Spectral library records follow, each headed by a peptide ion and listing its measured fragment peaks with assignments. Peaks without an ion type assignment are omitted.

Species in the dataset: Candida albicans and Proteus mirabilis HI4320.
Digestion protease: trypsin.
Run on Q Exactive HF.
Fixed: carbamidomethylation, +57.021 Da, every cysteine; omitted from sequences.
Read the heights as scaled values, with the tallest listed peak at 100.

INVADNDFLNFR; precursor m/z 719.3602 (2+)
120.081 16 Imm-F
143.118 8 int VA-CO
171.113 6 int VA
175.119 22 y(1)+
186.124 24 int NV-CO
200.140 9 a(2)+
211.108 18 b(2)-NH3+
214.118 12 int NV
228.134 100 b(2)+
322.187 7 y(2)+
327.202 11 b(3)+
345.105 6 int DND
436.228 15 y(3)+
549.315 11 y(4)+
696.385 47 y(5)+
811.410 9 y(6)+
925.452 26 y(7)+
1040.476 31 y(8)+
1111.523 34 y(9)+
1210.579 13 y(10)+
Match probability: 99%

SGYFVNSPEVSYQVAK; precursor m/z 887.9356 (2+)
120.081 28 Imm-F
129.103 7 y(1)-H2O+
136.076 100 Imm-Y
147.113 5 y(1)+
199.108 7 int PE-CO
202.083 4 int NS
214.119 2 int VN
218.150 7 y(2)+
219.149 12 int FV-CO
227.103 7 int PE
228.136 2 int QV
247.143 4 int FV
280.129 2 a(3)+
283.144 6 int YF-CO
292.129 5 int YQ
308.124 45 b(3)+
311.140 4 int YF
314.135 4 int SPE
317.219 4 y(3)+
326.170 8 int PEV
379.159 3 int SYQ
391.197 3 int YQV
413.203 6 int SPEV
427.198 9 a(4)+
427.265 3 y(4)-H2O+
428.254 3 y(4)-NH3+
445.276 8 y(4)+
455.193 9 b(4)+
478.230 5 int VSYQ
526.268 4 a(5)+
554.254 3 b(5)+
608.338 6 y(5)+
695.375 11 y(6)+
794.449 3 y(7)+
1020.529 13 y(9)+
1107.581 4 y(10)+
1221.606 6 y(11)+
Match probability: 99%

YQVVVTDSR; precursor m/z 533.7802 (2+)
136.076 100 Imm-Y
158.092 5 y(1)-NH3+
171.150 4 int VV-CO
175.119 13 y(1)+
183.113 2 int VT-H2O
199.144 5 int VV
200.139 3 int QV-CO
201.123 1 int VT
228.135 2 int QV
244.140 2 y(2)-H2O+
245.124 6 y(2)-NH3+
262.151 56 y(2)+
264.135 2 a(2)+
275.103 9 b(2)-NH3+
292.129 34 b(2)+
298.211 1 int VVV
360.153 3 y(3)-NH3+
374.171 1 b(3)-NH3+
377.179 2 y(3)+
391.197 7 b(3)+
461.200 4 y(4)-NH3+
478.225 6 y(4)+
560.270 2 y(5)-NH3+
577.295 15 y(5)+
658.353 1 y(6)-H2O+
676.362 24 y(6)+
757.421 2 y(7)-H2O+
775.431 30 y(7)+
886.463 5 y(8)-NH3+
903.490 2 y(8)+
Match probability: 99%

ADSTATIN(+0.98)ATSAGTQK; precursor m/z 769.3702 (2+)
129.102 17 y(1)-H2O+
145.097 11 int TA-CO
147.113 11 y(1)+
155.081 10 int TA-H2O
159.077 25 a(2)+
161.092 9 int ST-CO
171.077 38 int ST-H2O
173.092 26 int TA
187.071 55 b(2)+
189.087 13 int ST
230.114 11 int TQ
256.093 33 b(3)-H2O+
257.161 16 y(2)-H2O+
258.145 27 y(2)-NH3+
270.108 9 int N(+0.98)AT-H2O
274.103 17 b(3)+
275.171 21 y(2)+
288.118 10 int N(+0.98)AT
357.141 57 b(4)-H2O+
375.151 14 b(4)+
376.219 25 y(3)+
415.230 23 y(4)-H2O+
428.178 24 b(5)-H2O+
433.241 63 y(4)+
446.189 13 b(5)+
504.278 41 y(5)+
529.225 20 b(6)-H2O+
573.299 11 y(6)-H2O+
591.310 55 y(6)+
692.357 47 y(7)+
745.385 9 y(8)-H2O+
763.396 51 y(8)+
860.411 17 y(9)-H2O+
878.422 100 y(9)+
991.506 42 y(10)+
1092.554 44 y(11)+
1163.592 17 y(12)+
Match probability: 99%